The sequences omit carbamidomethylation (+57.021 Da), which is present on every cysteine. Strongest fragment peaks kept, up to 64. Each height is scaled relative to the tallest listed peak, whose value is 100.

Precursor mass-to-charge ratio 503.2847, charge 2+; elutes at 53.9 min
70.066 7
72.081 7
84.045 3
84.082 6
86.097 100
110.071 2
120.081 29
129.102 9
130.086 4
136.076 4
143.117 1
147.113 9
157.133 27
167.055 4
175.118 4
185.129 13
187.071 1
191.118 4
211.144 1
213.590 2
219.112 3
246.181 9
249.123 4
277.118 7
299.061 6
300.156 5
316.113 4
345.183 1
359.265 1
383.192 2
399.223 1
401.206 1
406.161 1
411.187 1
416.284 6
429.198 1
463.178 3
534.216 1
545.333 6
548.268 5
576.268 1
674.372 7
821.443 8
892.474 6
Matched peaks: imm V at 72.081, imm E-18 at 84.045, imm K-17 at 84.082, imm L/I at 86.097, imm F at 120.081, y_1-18 at 129.102, y_1-17 at 130.086, y_1 at 147.113, a_2 at 157.133, b_2 at 185.129, internal EG at 187.071, internal AF-28 at 191.118, internal AF at 219.112, y_2 at 246.181, internal FE-28 at 249.123, internal FE at 277.118, internal EGL at 300.156, internal EEG at 316.113, y_3 at 359.265, internal EGLV at 399.223, internal FEE at 406.161, y_4 at 416.284, internal EEGL at 429.198, y_5 at 545.333, y_6 at 674.372, y_7 at 821.443, y_8 at 892.474
Candidates:
1. IAFEEGLVK	99%
Elemental formula: C47H76N10O14; Precursor error: +0.6 ppm; Intensity explained: 86%; Stretches of unproven order: none

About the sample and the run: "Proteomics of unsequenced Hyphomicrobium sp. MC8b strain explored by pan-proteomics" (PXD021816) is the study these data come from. The sample is from Hyphomicrobium sp. MC8b. Recorded for this sample: strain: MC8b; material: cells; medium: mineral minimal medium; time: exponential phase; genome: PRJEB40967. Enzyme: trypsin. Which instrument? Q Exactive HF.